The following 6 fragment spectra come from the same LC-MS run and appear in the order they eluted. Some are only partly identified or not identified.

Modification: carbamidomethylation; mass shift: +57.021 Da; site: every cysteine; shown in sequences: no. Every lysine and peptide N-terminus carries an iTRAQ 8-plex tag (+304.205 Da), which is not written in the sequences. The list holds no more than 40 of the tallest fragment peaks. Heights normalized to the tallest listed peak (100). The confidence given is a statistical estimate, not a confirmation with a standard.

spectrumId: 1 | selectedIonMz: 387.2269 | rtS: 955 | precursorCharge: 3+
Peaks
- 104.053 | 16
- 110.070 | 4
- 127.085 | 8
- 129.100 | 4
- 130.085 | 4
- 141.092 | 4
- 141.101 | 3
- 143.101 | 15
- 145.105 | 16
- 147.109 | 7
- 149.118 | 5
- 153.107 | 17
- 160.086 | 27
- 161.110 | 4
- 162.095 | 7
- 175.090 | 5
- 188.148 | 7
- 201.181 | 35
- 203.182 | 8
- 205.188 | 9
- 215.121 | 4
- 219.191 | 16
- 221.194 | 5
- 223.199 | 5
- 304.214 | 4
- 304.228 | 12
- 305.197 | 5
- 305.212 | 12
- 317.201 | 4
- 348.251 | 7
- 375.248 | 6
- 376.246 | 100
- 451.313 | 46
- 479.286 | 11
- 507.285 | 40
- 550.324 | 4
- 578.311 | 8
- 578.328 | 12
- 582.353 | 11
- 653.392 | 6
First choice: unidentified

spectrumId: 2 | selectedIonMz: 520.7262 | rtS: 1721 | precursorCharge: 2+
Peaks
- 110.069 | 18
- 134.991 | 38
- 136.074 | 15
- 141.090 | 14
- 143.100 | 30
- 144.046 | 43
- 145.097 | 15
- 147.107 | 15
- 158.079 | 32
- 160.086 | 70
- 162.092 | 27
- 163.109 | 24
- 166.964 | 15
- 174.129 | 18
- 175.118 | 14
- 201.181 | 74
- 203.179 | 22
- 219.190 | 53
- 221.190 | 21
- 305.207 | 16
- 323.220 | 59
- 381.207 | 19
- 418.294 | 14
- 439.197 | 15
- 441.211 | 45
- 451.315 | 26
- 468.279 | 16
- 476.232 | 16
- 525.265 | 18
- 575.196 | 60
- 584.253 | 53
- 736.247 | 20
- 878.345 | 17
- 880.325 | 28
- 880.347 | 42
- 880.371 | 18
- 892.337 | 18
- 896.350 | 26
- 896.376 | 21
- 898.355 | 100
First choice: unidentified

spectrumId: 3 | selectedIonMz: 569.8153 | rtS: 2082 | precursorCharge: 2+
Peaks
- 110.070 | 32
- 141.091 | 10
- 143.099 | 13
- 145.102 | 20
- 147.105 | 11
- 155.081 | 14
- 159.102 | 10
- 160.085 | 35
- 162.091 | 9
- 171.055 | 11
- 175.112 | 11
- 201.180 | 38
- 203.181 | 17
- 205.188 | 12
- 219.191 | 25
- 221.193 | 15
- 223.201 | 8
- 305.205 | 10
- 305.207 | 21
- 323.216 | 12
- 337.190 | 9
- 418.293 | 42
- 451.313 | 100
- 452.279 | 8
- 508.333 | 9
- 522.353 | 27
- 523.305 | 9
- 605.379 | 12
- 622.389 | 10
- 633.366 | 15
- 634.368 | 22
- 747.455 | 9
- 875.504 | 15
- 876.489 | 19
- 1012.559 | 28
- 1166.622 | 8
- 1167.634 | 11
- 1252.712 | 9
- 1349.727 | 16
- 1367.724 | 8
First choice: not identified

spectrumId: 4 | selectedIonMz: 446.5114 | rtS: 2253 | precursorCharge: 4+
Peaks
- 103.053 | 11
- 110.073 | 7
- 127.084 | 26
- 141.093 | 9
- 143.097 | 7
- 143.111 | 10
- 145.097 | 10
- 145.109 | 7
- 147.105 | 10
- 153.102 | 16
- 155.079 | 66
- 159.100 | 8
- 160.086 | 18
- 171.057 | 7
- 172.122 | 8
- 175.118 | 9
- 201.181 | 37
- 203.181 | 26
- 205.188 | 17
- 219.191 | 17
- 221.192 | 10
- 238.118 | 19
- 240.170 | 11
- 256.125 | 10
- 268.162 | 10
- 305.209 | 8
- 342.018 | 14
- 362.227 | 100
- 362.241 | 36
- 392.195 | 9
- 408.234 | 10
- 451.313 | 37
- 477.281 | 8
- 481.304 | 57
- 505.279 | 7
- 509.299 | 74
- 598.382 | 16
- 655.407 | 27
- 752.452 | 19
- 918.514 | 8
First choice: GFPGTPGLPGFK
Confidence in the match: 95%
Matched peaks:
  451.31 y(1) +K
  598.38 y(2) +F
  655.41 y(3) +G
  752.45 y(4) +P
  362.23 b(1) +G
  509.30 b(2) +F
  918.51 b(7)
  481.30 a(2)
  238.12 internal PGT-H2O
  256.13 internal PGT
  268.16 internal PGL
  305.21 whole tag

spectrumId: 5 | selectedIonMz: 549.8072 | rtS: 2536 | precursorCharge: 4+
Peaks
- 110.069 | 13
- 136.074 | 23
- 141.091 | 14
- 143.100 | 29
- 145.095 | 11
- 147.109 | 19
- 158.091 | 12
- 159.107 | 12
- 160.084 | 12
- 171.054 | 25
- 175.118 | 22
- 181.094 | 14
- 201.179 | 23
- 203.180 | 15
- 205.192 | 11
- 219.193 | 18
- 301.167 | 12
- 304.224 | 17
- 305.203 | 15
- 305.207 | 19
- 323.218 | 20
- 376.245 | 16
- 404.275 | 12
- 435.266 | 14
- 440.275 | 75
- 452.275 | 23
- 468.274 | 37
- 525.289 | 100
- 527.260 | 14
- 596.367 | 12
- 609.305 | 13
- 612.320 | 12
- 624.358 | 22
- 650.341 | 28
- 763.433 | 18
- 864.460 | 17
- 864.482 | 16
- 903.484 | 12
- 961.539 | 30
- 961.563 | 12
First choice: unidentified

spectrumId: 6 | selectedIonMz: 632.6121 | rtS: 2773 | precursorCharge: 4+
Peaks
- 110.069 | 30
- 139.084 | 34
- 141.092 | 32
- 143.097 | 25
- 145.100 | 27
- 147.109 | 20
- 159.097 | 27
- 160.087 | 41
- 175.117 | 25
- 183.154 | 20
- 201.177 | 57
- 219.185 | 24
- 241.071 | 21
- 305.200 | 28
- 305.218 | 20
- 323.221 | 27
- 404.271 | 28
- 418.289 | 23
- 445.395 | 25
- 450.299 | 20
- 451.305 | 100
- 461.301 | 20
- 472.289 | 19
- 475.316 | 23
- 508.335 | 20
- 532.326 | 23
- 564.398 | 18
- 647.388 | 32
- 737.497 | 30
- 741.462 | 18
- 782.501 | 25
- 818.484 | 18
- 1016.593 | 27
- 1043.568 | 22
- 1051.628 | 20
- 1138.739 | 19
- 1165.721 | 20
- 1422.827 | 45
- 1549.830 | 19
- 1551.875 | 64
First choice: no reliable match

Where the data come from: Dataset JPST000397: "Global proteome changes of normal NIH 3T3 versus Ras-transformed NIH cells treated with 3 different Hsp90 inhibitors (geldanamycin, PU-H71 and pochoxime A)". The sample derives from Mus musculus. The sample: material: cultured fibroblast cells; time: 24 h treatment; medium: DMEM with 10% fetal bovine serum; mixed in run: normal NIH-3T3 and Ras-transformed NIH-3T3 cells treated with vehicle (DMSO), geldanamycin, PU-H71 or pochoxime A. The protease used was trypsin. For these measurements the instrument was TripleTOF 5600.